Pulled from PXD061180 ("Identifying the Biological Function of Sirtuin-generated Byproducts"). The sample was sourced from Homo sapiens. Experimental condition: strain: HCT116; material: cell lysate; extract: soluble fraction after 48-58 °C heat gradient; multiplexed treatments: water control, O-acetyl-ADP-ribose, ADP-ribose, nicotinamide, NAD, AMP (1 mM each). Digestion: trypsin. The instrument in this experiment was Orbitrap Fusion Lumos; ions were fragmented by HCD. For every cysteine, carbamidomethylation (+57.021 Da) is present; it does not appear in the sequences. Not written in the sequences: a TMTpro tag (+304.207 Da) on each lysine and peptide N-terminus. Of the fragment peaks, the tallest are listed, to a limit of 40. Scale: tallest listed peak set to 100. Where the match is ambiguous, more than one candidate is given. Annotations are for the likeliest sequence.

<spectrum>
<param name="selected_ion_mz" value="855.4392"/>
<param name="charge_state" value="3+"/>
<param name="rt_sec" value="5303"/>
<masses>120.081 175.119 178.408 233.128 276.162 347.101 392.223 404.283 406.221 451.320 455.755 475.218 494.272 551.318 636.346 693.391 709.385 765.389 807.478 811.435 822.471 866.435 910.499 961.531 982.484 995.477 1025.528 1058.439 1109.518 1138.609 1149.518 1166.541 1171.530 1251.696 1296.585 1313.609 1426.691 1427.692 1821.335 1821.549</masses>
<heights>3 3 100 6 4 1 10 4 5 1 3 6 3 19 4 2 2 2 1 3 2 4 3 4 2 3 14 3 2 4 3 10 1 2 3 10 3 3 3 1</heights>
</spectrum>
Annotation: 175.119 y1, 494.272 y4, 636.346 y6, 765.389 y7, 866.435 y8, 995.477 y9, 1109.518 y10, 1166.541 y11, 1313.609 y12, 1426.691 y13, 404.283 b1, 551.318 b2, 811.435 b4, 910.499 b5, 1025.528 b6, 1138.609 b7, 1251.696 b8, 1149.518 y11-NH3, 1296.585 y12-NH3, 961.531 b6-CH4SO, 475.218 internal PYVD, 120.081 immonium F, 1427.692 y13 isotope
ID: VM[Oxidation]PYVDILFGNETEAATFAR 99%
Mods: oxidation on M2 | Monoisotopic mass: 2563.2953 Da | Mass error: +0.2 ppm | Matched intensity: 43% | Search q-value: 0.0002 | From protein: Adenosine kinase (ADK, P55263) | Organism: Homo sapiens | Precursor neutral mass: 2563.296 Da